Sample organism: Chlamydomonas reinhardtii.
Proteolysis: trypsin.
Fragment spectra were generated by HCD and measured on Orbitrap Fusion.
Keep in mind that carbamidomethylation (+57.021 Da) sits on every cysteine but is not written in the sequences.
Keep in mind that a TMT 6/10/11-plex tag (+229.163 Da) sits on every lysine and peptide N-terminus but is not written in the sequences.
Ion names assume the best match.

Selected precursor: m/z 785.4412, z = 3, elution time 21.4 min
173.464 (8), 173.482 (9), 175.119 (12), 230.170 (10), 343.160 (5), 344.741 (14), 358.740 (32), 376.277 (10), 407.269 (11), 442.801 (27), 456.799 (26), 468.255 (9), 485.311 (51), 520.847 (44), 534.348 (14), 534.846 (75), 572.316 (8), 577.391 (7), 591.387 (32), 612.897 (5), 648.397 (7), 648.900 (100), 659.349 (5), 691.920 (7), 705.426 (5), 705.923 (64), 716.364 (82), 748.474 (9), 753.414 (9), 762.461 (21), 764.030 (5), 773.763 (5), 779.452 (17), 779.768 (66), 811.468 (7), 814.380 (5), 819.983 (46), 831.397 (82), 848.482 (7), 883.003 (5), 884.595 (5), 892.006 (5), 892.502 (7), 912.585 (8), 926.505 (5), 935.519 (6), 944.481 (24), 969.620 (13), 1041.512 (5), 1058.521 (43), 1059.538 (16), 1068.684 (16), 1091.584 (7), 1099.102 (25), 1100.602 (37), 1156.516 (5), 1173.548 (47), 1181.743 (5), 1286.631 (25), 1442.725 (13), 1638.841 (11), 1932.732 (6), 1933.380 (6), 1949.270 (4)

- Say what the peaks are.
  175.12 is y1 +R, 572.32 is y5, 659.35 is y6 +S, 716.36 is y7 +G, 831.40 is y8 +D, 944.48 is y9 +I, 1058.52 is y10 +N, 1173.55 is y11 +D, 1286.63 is y12 +I, 1442.73 is y14 +GV, 1638.84 is y16 +PV, 358.74 is b2^2+ +KE, 407.27 is b3^2+ +P, 912.59 is b4 +V, 456.80 is b4^2+, 969.62 is b5 +G, 485.31 is b5^2+, 1068.68 is b6 +V, 534.85 is b6^2+, 591.39 is b7^2+ +I, 648.90 is b8^2+ +D, 705.92 is b9^2+ +N, 762.46 is b10^2+ +I, 819.98 is b11^2+ +D, 848.48 is b12^2+ +G, 892.01 is b13^2+ +S, 935.52 is b14^2+ +S, 468.26 is y4-NH3, 814.38 is y8-NH3, 1156.52 is y11-NH3, 811.47 is b11-NH3^2+, 883.00 is b13-H2O^2+, 926.51 is b14-H2O^2+, 884.60 is a4, 779.77 is p-NH3^3+, 343.16 is internal-IDN, 230.17 is cleaved tag, 892.50 is b13^2+ 13C

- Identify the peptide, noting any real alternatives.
  KEPVGVIDNIDGSSPNVR
Confidence: very high, 99%
Competing matches: n/a